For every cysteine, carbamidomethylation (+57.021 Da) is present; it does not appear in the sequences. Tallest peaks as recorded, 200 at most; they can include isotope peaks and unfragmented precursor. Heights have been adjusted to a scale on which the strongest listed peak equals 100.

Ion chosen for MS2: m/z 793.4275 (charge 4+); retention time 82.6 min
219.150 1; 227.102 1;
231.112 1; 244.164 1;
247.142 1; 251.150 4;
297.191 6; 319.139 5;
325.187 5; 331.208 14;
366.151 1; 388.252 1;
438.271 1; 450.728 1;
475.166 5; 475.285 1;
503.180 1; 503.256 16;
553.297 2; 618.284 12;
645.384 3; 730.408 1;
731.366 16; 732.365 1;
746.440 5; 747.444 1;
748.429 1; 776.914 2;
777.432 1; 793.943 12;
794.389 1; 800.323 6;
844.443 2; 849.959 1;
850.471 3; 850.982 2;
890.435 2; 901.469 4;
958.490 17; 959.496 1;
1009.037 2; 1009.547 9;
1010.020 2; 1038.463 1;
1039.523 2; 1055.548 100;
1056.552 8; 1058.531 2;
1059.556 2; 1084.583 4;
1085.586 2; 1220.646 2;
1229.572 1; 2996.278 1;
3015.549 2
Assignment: KILACENRVPVITGFFGNVPGGLLDGDVGR
Probability: 0.90
Modified residues: only the fixed ones; Elemental formula: C141H228N40O41S; Calculated monoisotopic mass: 3169.6706 Da; Mass error: +3.2 ppm; From protein: Aspartokinase (SMACR_04468, A0A8S8ZZG5); Position in protein: 210-239; Protein's organism: Sordaria macrospora; Observed mass: 3169.681 Da; Residues whose order the peaks leave open: K1-V9, P10-F15, F16-N18, G26-D27, V28-R30
Peaks accounted for:
y3 331.208
y5 503.256
y6 618.284
y7 731.366
y8 844.443
y9 901.469
y10 958.490
y11 1055.548
b9 1084.583
b15++ 849.959
b18++ 1009.037
b23++ 1220.646
internal-FGN 319.139
internal-PGGL 325.187
internal-PGGLL 438.271
internal-PGGLLD 553.297
y7 isotope 732.365
y10 isotope 959.496
y11 isotope 1056.552
b9 isotope 1085.586

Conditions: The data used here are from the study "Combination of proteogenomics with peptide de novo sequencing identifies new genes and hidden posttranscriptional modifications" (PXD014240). Sample organism: Sordaria macrospora. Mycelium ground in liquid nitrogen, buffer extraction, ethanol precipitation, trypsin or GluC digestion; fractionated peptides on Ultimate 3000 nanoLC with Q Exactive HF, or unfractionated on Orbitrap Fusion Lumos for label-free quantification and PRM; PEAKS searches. Sample details: strain: R19027 (wild type); genotype: wild type; genome: PRJNA391581; material: mycelium; time: 7 days; medium: BMM liquid medium; method: trypsin digestion, pH 8. The peptides come from proteins digested with trypsin.